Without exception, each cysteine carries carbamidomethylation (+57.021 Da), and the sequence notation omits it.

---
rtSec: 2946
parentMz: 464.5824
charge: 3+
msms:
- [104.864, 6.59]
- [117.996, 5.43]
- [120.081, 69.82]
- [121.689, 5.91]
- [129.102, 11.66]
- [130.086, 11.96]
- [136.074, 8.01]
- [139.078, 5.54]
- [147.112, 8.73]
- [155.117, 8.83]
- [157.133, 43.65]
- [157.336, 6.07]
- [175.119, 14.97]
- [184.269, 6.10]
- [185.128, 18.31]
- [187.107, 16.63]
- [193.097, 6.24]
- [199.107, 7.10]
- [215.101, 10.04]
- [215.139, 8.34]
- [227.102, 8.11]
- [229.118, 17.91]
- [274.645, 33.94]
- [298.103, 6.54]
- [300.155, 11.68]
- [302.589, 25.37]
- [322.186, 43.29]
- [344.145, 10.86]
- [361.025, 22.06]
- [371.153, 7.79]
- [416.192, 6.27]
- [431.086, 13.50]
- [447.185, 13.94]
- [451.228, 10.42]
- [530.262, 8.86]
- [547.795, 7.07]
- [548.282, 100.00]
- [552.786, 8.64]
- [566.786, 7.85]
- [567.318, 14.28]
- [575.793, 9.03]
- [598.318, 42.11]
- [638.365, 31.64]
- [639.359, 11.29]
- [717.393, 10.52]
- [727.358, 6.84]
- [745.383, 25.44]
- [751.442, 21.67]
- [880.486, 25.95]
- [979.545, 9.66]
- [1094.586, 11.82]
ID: KVAPSDFVPEFR (firm, 99%)
Mods: none | Calculated monoisotopic mass: 1390.7245 Da | Share of listed intensity explained: 45% | Cleavages seen: 6 of 11 | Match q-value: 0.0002 | Source protein: Uncharacterized protein (ASPBRDRAFT_452865, A0A1L9US92) | Position in protein: 38-49 | Neutral mass: 1390.725 Da | Residues whose order the peaks leave open: K1-D6
Annotation: 175.119 y1 +R; 322.186 y2 +F; 451.228 y3 +E; 548.282 y4 +P; 274.645 y4++; 598.318 b6; 745.383 b7 +F; 717.393 a7; 199.107 int PE-CO; 227.102 int PE; 371.153 int APSD; 447.185 int PSDF; 120.081 Imm-F

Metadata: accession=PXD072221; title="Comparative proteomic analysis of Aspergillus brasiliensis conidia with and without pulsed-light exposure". Taxon: Aspergillus brasiliensis CBS 101740. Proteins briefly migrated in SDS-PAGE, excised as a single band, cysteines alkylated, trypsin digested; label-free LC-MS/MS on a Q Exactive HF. Sample conditions: strain: CBS 101740; material: conidia; treatment: untreated control; dose: 0 J/cm2. Enzyme used for proteolysis: trypsin. For these measurements the instrument was Q Exactive HF.